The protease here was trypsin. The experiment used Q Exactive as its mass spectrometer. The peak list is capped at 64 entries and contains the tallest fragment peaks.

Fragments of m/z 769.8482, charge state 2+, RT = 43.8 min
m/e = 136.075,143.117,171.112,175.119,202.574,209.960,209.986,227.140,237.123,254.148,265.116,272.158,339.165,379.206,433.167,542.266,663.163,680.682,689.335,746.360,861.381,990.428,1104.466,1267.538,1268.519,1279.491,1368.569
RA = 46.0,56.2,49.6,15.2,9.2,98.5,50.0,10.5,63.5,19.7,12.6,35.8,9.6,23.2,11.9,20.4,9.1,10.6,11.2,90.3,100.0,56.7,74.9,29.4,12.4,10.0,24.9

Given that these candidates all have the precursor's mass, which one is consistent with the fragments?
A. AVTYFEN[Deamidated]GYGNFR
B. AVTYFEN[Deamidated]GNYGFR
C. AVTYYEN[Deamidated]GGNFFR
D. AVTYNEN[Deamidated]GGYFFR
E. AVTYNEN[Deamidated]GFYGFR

E = AVTYNEN[Deamidated]GFYGFR.

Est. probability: 99%
Assigned peaks:
- 136.08: imm(Y)
- 143.12: a2+
- 171.11: b2+
- 175.12: y1+
- 237.12: internal-TY-CO
- 254.15: b3-H2O+
- 265.12: internal-TY
- 272.16: b3+
- 379.21: y3+
- 542.27: y4+
- 689.34: y5+
- 746.36: y6+
- 861.38: y7+
- 990.43: y8+
- 1104.47: y9+
- 1267.54: y10+
- 1368.57: y11+